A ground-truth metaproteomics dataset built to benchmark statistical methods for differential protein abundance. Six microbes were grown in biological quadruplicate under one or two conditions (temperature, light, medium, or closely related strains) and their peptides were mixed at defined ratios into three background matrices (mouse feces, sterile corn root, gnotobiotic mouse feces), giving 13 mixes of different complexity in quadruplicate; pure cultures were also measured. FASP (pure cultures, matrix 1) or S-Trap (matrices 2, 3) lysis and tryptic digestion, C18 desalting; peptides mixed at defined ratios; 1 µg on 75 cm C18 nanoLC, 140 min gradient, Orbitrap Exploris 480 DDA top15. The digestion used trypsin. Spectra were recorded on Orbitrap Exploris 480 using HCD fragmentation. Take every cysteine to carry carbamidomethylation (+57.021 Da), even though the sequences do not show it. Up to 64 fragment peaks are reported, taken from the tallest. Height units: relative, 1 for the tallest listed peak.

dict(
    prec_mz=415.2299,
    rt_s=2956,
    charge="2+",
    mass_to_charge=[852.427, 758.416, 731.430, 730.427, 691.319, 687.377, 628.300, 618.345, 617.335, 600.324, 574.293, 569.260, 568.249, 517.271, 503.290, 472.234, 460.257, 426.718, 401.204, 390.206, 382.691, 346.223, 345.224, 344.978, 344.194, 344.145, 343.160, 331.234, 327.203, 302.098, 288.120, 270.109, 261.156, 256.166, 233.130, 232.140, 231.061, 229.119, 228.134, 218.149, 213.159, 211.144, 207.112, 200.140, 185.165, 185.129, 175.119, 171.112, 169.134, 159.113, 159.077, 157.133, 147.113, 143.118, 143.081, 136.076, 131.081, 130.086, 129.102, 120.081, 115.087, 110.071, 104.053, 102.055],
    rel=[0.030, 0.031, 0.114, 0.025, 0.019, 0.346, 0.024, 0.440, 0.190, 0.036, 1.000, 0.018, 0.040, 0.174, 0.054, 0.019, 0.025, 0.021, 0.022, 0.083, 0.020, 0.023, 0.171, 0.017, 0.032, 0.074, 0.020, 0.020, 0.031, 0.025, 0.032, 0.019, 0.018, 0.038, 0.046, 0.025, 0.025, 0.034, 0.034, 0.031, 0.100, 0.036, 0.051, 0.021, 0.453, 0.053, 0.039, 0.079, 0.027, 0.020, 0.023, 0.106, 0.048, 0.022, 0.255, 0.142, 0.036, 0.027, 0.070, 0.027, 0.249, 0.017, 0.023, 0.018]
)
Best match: AALGGDLGR
Confidence: 99%
Chemical formula: C34H60N12O12
Calculated mass: 828.4454 Da
Precursor error: -0.1 ppm
Backbone bonds with an ion: 7 of 8
Observed mass: 828.445 Da
Order taken from the database: G5-D6
Annotated peaks: 574.293 -> y6 | 687.377 -> y7 | 143.081 -> b2 | 115.087 -> a2 | 517.271 -> y5 | 345.224 -> y3 | 157.133 -> AL-CO internal | 171.112 -> LG internal | 185.129 -> AL internal | 175.119 -> y1 | 256.166 -> b3 | 228.134 -> LGG internal | 229.119 -> DL internal | 344.194 -> y7^2 | 758.416 -> y8 | 232.140 -> y2 | 143.118 -> LG-CO internal | 343.160 -> LGGD internal